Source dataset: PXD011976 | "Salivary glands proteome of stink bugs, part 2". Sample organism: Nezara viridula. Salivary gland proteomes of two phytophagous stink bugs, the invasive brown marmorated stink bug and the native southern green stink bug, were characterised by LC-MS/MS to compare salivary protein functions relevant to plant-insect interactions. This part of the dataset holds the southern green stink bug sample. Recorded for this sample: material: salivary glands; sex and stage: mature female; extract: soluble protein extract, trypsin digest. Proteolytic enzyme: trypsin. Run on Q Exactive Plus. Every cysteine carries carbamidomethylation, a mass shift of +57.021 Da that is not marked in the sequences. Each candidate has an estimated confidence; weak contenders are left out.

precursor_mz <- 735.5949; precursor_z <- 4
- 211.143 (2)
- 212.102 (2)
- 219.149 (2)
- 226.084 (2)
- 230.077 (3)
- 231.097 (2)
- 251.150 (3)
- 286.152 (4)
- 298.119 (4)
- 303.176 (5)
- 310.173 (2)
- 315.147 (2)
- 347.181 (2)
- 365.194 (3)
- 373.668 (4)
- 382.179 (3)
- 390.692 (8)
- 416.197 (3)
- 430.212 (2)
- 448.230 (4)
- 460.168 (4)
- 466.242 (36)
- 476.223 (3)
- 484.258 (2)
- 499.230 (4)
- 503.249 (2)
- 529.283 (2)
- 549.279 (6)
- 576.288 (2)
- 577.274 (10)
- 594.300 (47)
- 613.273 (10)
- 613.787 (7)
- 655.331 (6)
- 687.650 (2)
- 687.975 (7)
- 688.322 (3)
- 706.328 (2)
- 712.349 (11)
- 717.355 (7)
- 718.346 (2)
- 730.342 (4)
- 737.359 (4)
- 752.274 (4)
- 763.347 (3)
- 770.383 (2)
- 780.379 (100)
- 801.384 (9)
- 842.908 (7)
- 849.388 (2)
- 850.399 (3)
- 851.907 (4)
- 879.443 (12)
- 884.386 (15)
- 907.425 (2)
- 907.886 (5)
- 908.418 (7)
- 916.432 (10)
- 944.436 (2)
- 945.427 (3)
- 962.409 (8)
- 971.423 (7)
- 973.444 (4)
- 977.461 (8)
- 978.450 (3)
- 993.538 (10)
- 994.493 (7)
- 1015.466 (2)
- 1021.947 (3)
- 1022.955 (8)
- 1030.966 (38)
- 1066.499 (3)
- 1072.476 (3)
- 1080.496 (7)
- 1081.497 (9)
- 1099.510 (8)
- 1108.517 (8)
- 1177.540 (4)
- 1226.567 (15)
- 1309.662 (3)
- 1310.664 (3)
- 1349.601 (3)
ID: FVDHNVGDSKPIYETENDVWQYQR
Match probability: 0.99
PTMs: none; Calculated monoisotopic mass: 2938.3522 Da; Mass error: -0.6 ppm; Share of listed intensity explained: 72%; Bonds covered: 16 of 23; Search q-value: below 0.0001; Protein match: Chitin-binding type-2 domain-containing protein (NEZAVI_LOCUS14211, A0A9P0MT52); Residues: 239-262; Species: Nezara viridula; Observed mass: 2938.350 Da; Residues the ladder does not order: F1-H4, G7-D8, P11-I12, Y13-E14, Q23-R24
Fragment annotation: 303.176 -> y2; 466.242 -> y3; 594.300 -> y4; 780.379 -> y5; 390.692 -> y5²⁺; 879.443 -> y6; 1108.517 -> y8; 499.230 -> b4; 613.273 -> b5; 712.349 -> b6; 884.386 -> b8; 971.423 -> b9; 1099.510 -> b10; 1309.662 -> b12; 655.331 -> b12²⁺; 801.384 -> b14²⁺; 851.907 -> b15²⁺; 916.432 -> b16²⁺; 973.444 -> b17²⁺; 1030.966 -> b18²⁺; 687.650 -> b18³⁺; 1080.496 -> b19²⁺; 286.152 -> y2-NH3; 448.230 -> y3-H2O; 576.288 -> y4-H2O; 577.274 -> y4-NH3; 763.347 -> y5-NH3; 382.179 -> y5-NH3²⁺; 977.461 -> y7-NH3; 1081.497 -> b10-H2O; 842.908 -> b15-H2O²⁺; 907.425 -> b16-H2O²⁺; 1021.947 -> b18-H2O²⁺; 219.149 -> a2; 211.143 -> int. PI; 230.077 -> int. ND; 231.097 -> int. ET; 315.147 -> int. WQ; 460.168 -> int. TEND; 503.249 -> int. PIYE; 1310.664 -> b12 13C